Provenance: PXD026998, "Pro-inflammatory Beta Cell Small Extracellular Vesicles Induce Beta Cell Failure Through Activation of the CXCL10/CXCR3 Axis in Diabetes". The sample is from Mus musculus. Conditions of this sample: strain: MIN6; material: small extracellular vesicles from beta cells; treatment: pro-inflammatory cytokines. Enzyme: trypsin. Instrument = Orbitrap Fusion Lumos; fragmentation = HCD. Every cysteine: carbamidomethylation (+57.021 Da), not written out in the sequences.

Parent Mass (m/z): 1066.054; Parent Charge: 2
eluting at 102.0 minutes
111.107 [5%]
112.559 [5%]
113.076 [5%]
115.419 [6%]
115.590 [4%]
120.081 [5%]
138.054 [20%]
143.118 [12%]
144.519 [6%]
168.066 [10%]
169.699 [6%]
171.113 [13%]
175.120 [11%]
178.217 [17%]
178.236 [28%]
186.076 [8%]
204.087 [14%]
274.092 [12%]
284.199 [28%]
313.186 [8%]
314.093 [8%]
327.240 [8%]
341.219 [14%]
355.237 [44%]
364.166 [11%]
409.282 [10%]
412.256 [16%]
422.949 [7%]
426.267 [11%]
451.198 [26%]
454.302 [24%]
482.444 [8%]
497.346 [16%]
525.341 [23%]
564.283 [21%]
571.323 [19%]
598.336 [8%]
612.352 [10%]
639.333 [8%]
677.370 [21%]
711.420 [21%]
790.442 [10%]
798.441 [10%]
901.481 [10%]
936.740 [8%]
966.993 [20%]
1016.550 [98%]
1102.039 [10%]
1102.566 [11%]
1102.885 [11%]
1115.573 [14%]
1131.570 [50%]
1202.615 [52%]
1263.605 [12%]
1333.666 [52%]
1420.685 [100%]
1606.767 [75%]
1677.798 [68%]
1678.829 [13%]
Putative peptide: GILAVAWSMADPELLLSCGK (firm, 99%)
Elemental formula: C95H155N23O28S2 | Calculated mass: 2130.0853 Da | Species: Mus musculus
Labelled peaks: y3 364.166; y4 451.198; y5 564.283; y6 677.370; y7 790.442; y9 1016.550; y10 1131.570; y11 1202.615; y12 1333.666; y13 1420.685; y14 1606.767; y15 1677.798; b2 171.113; b3 284.199; b4 355.237; b5 454.302; b6 525.341; b7 711.420; b8 798.441; b11 1115.573; y8-H2O 901.481; a2 143.118; a4 327.240; a6 497.346